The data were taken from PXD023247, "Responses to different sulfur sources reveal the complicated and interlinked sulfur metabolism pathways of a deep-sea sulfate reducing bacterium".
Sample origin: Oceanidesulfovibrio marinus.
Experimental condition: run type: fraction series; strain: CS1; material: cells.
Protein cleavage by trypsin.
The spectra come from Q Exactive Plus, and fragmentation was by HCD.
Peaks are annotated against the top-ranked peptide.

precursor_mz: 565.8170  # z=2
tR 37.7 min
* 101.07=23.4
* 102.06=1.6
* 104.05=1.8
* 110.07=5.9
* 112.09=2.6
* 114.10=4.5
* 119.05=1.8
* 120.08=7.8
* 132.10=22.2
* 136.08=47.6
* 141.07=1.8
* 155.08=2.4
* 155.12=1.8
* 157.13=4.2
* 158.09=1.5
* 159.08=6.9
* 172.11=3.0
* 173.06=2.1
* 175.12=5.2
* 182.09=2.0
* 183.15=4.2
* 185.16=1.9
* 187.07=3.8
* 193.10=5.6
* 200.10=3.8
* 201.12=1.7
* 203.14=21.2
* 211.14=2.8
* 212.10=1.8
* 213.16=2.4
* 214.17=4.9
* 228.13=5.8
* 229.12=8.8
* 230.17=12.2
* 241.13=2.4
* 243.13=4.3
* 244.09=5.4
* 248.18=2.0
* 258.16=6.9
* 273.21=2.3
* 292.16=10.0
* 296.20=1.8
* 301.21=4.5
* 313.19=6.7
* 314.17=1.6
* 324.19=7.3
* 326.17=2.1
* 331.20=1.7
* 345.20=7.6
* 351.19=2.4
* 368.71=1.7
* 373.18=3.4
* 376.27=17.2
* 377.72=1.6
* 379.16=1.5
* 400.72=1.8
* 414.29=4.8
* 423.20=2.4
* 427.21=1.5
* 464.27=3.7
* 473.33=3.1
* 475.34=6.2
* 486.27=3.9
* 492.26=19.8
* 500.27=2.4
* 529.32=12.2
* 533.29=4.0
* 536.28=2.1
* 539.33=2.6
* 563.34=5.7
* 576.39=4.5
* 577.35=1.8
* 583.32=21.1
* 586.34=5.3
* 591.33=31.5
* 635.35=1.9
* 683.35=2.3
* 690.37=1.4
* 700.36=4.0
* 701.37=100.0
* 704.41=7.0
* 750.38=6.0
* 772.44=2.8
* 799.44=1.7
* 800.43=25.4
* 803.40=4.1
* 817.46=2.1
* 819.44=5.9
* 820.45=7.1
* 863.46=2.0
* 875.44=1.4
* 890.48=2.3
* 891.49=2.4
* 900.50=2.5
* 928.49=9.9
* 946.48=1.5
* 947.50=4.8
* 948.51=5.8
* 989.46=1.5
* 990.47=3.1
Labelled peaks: 132.10 = y1 +L, 203.14 = y2 +A, 331.20 = y3 +Q, 301.21 = b1 +(tmt)-A, 414.29 = b2 +L, 529.32 = b3 +D, 586.34 = b4 +G, 701.37 = b5 +D, 800.43 = b6 +V, 928.49 = b7 +Q, 313.19 = y3-H2O, 314.17 = y3-NH3, 683.35 = b5-H2O, 273.21 = a1, 772.44 = a6, 900.50 = a7, 101.07 = Imm-Q, 230.17 = intact tag
ID: (tmt)-ALDGDVQAL
Confidence: 99%
Calculated mass: 1129.6182 Da; Explained intensity: 39%; Bond coverage: 8 of 8; Measured neutral mass: 1129.619 Da